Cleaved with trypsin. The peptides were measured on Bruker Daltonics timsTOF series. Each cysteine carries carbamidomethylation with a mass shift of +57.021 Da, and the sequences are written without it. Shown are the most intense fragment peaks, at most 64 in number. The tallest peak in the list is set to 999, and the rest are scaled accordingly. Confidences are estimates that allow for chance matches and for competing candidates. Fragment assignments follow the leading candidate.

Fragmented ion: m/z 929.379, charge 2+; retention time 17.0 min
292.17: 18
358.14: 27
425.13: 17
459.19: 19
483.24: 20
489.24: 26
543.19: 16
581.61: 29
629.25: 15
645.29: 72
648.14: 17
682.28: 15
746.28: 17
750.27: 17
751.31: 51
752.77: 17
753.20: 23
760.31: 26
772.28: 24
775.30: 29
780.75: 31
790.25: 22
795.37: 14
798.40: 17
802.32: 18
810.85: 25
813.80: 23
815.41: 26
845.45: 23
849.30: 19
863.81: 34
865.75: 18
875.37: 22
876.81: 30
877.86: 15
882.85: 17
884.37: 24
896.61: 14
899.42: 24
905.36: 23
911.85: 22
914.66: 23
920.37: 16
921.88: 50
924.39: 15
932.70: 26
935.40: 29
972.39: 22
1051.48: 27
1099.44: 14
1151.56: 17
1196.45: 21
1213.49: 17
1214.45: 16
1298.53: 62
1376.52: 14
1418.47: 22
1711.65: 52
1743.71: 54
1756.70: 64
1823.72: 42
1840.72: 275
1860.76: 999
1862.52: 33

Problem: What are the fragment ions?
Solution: 645.29 is y5; 760.31 is y6 +D; 1051.48 is y8 +KY; 1298.53 is y10 +SC; 1743.71 is y14; 358.14 is b3 +NNE; 459.19 is b4 +T; 935.40 is b8; 1213.49 is b10 +YD; 1376.52 is b11 +Y; 746.28 is b12(2+) +D; 1711.65 is b14 +GY; 905.36 is y7-H2O; 629.25 is b6-H2O; 790.25 is b7-NH3; 1196.45 is b10-NH3; 920.37 is precursor-H2O(2+)

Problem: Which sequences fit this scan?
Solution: NNETTSCKYDYDGYK (99%)

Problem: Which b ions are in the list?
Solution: b3, b4, b8, b10, b11, b12 and b14.